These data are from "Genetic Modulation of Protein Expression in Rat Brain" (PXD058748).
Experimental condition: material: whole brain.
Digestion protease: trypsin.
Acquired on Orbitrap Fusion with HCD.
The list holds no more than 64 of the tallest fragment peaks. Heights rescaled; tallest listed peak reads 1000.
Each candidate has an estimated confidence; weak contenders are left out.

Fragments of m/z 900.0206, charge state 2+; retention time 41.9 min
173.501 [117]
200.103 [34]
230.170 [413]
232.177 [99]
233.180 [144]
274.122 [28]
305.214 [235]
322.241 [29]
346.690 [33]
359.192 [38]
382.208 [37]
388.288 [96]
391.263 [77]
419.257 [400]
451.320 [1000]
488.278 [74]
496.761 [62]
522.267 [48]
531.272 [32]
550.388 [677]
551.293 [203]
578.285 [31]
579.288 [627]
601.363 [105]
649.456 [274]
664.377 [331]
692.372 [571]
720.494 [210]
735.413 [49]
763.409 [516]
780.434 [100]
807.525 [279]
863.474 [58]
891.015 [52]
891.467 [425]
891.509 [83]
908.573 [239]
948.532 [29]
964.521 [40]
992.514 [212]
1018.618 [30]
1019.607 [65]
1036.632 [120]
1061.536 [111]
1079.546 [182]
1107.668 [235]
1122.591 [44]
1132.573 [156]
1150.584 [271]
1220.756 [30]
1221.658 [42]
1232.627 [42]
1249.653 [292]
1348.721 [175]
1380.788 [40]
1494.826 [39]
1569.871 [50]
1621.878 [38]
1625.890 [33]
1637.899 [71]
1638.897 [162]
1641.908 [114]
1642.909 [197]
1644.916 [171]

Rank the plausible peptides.
[+304.2071]-NC[+57.0215]IAQTSAVVK[+304.2071]
Match probability: 99%

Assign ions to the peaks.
{"200.10": "internal-AQ", "274.12": "internal-C[+57.0215]I", "305.21": "tag ion", "359.19": "internal-TSAV", "391.26": "a1", "419.26": "b1", "451.32": "y1", "550.39": "y2", "551.29": "a2", "579.29": "b2", "649.46": "y3", "664.38": "a3", "692.37": "b3", "720.49": "y4", "735.41": "a4", "763.41": "b4", "807.53": "y5", "863.47": "a5", "891.02": "precursor-H2O++", "891.47": "b5", "891.51": "precursor-NH3++", "908.57": "y6", "964.52": "a6", "992.51": "b6", "1018.62": "y7-H2O", "1019.61": "y7-NH3", "1036.63": "y7", "1061.54": "b7-H2O", "1079.55": "b7", "1107.67": "y8", "1122.59": "a8", "1132.57": "b8-H2O", "1150.58": "b8", "1220.76": "y9", "1221.66": "a9", "1232.63": "b9-NH3", "1249.65": "b9", "1348.72": "b10", "1380.79": "y10"}

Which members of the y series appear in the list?
y1, y2, y3, y4, y5, y6, y7, y8, y9 and y10.

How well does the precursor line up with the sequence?
Expected m/z 900.0207; deviation -0.1 ppm.

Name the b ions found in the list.
b1, b2, b3, b4, b5, b6, b7, b8, b9 and b10.

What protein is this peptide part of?
Protein MIX23 (Mix23, A0A8I5ZWL7), residues 73 to 83; number of other genes with the same peptide: 1.